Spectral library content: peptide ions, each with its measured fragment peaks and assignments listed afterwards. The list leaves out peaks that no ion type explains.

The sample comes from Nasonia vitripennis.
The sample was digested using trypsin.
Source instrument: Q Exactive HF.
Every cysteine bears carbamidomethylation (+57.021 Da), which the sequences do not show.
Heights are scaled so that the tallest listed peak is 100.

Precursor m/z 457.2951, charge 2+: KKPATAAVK
70.066;4 [P immonium]
72.082;2 [V immonium]
84.081;98 [K-NH3 immonium]
101.108;11 [a1]
129.103;100 [y1-H2O]
130.086;5 [y1-NH3]
147.113;13 [y1]
239.187;2 [b2-H2O]
240.171;11 [b2-NH3]
246.183;1 [y2]
252.135;1 [PAT-H2O internal]
257.197;22 [b2]
270.145;2 [PAT internal]
317.218;4 [y3]
329.201;10 [y7 2+]
341.182;4 [PATA internal]
384.734;2 [y8-NH3 2+]
388.257;1 [y4]
393.249;8 [y8 2+]
412.220;16 [PATAA internal]
448.287;1 [p-H2O 2+]
448.781;4 [p-NH3 2+]
489.304;4 [y5]
511.288;11 [PATAAV internal]
560.342;1 [y6]
639.382;2 [y7-H2O]
657.394;98 [y7]
767.479;1 [b8]
785.486;4 [y8]
Conf.: almost certain, 99%

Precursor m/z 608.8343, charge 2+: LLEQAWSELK
84.044;2 [E-H2O immonium]
84.081;2 [K-NH3 immonium]
86.097;84 [L/I immonium]
101.071;6 [Q immonium]
102.055;2 [E immonium]
129.102;11 [y1-H2O]
130.086;6 [y1-NH3]
147.112;11 [y1]
159.091;8 [W immonium]
199.180;100 [a2]
215.138;5 [LE-CO internal]
227.175;48 [b2]
240.097;10 [EQ-H2O internal]
243.133;10 [LE internal]
258.108;2 [EQ internal]
260.196;13 [y2]
311.133;7 [EQA-H2O internal]
329.142;2 [EQA internal]
356.215;6 [b3]
371.231;11 [y3-H2O]
389.237;5 [y3]
403.159;2 [WSE internal]
422.223;2 [y7-H2O 2+]
442.227;2 [LEQA internal]
476.270;24 [y4]
662.349;26 [y5]
733.385;31 [y6]
843.431;4 [y7-H2O]
844.414;14 [y7-NH3]
861.445;25 [y7]
972.478;12 [y8-H2O]
990.486;63 [y8]
1103.571;13 [y9]
Conf.: almost certain, 99%

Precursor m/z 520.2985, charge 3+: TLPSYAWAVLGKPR
136.076;18 [Y immonium]
143.118;19 [AV-CO internal]
157.097;10 [PS-CO internal]
159.091;8 [W immonium]
171.113;9 [AV internal]
175.119;12 [y1]
185.091;12 [PS internal]
186.124;6 [GK internal]
187.144;100 [a2]
215.139;20 [b2]
272.171;9 [y2]
285.689;6 [y5 2+]
330.145;9 [PSY-H2O internal]
348.154;11 [PSY internal]
419.192;15 [PSYA internal]
448.919;11 [y12 3+]
457.287;41 [y4]
570.372;36 [y5]
580.833;8 [y10 2+]
624.347;11 [y11 2+]
669.442;18 [y6]
672.874;28 [y12 2+]
676.307;15 [PSYAWA internal]
740.477;28 [y7]
926.558;21 [y8]
997.596;14 [y9]
1160.656;6 [y10]
1247.687;6 [y11]
Conf.: almost certain, 99%

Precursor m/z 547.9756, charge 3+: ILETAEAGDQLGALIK
129.066;9 [AG internal]
129.102;38 [y1-H2O]
130.086;20 [y1-NH3]
147.112;34 [y1]
155.081;11 [TA-H2O internal]
157.133;21 [AL-CO internal]
173.056;12 [GD internal]
173.092;11 [TA internal]
185.128;8 [AL internal]
199.180;52 [a2]
201.087;16 [AE internal]
215.139;7 [LE-CO internal]
227.175;33 [b2]
242.149;34 [QL internal]
243.132;16 [LE internal]
244.092;26 [DQ internal]
260.196;24 [y2]
284.122;12 [ETA-H2O internal]
302.135;16 [ETA internal]
355.233;15 [LGAL internal]
356.219;9 [b3]
373.278;13 [y3]
415.220;13 [LETA internal]
444.316;8 [y4]
457.264;7 [b4]
501.338;100 [y5]
510.293;7 [b5-H2O]
528.303;10 [b5]
614.422;48 [y6]
639.330;7 [b6-H2O]
657.346;22 [b6]
710.367;7 [b7-H2O]
725.455;26 [y7-NH3]
728.377;8 [b7]
742.481;14 [y7]
857.506;12 [y8]
914.529;23 [y9]
985.576;13 [y10]
Conf.: almost certain, 99%

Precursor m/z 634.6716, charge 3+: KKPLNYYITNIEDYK
136.075;100 [Y immonium]
147.112;20 [y1]
310.175;18 [y2]
325.187;8 [PLN internal]
329.181;7 [ITN internal]
425.202;6 [y3]
554.237;12 [y4]
667.326;11 [y5]
744.431;9 [b6]
781.372;16 [y6]
882.417;49 [y7]
907.505;15 [b7]
995.503;22 [y8]
Conf.: almost certain, 99%

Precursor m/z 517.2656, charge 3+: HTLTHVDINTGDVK
110.071;92 [H immonium]
129.102;100 [y1-H2O]
130.086;27 [y1-NH3]
147.113;55 [y1]
239.113;24 [b2]
246.180;60 [y2]
295.654;29 [b5 2+]
393.696;21 [b7-H2O 2+]
402.703;31 [b7 2+]
435.234;18 [b4-H2O]
453.241;15 [b4]
507.263;14 [b9-H2O 2+]
572.292;13 [b5-H2O]
590.303;27 [b5]
615.307;7 [y6-H2O]
633.322;56 [y6]
652.814;14 [b12 2+]
746.402;35 [y7]
861.429;63 [y8]
Conf.: highly likely, 90%